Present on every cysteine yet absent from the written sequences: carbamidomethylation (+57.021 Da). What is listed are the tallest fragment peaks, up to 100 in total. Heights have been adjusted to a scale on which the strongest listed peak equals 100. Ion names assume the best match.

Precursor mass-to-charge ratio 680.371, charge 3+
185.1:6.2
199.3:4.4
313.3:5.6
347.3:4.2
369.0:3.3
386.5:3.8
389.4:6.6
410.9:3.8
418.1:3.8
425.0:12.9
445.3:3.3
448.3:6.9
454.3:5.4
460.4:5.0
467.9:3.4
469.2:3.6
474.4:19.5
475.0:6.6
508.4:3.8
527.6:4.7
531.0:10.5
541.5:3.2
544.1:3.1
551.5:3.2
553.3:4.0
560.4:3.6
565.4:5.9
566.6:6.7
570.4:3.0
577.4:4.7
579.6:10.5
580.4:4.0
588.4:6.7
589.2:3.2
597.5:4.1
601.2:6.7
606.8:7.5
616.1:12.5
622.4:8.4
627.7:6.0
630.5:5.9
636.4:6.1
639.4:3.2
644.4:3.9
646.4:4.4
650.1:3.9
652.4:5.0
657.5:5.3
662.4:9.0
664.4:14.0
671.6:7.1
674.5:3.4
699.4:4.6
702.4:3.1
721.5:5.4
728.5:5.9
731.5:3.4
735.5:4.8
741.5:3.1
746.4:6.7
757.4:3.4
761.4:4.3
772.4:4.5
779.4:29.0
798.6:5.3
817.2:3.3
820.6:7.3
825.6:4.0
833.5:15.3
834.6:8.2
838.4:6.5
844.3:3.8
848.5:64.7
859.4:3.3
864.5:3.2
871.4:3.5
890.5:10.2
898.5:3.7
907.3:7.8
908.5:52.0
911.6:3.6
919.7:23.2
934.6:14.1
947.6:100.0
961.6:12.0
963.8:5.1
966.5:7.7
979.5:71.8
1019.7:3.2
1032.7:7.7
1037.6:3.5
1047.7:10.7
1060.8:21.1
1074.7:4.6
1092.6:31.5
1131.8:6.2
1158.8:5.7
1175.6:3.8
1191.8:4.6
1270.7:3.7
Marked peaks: 199.3 (a2) | 347.3 (y3) | 425.0 (b8²⁺) | 448.3 (y4) | 454.3 (b4) | 474.4 (b9²⁺) | 531.0 (b10²⁺) | 551.5 (b5) | 560.4 (y5-NH3) | 577.4 (y5) | 646.4 (y6-H2O) | 662.4 (b6-H2O) | 664.4 (y6) | 761.4 (y7-H2O) | 779.4 (y7) | 848.5 (b8) | 890.5 (y8-H2O) | 908.5 (y8) | 947.6 (b9) | 979.5 (y9) | 1060.8 (b10) | 1092.6 (y10) | 1131.8 (b11)
Leading candidate: ILARPEPAVLAEDSETLSK
Confidence in the match: confident, 99%
Modifications: none | Elemental formula: C89H151N23O31 | Monoisotopic mass: 2038.0946 Da | Matched intensity: 53%

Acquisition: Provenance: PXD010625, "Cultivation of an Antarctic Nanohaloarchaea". Peptides were produced with trypsin as the protease. Spectra from Orbitrap Fusion Lumos. MS2 resolution: low (0.5 m/z tolerance).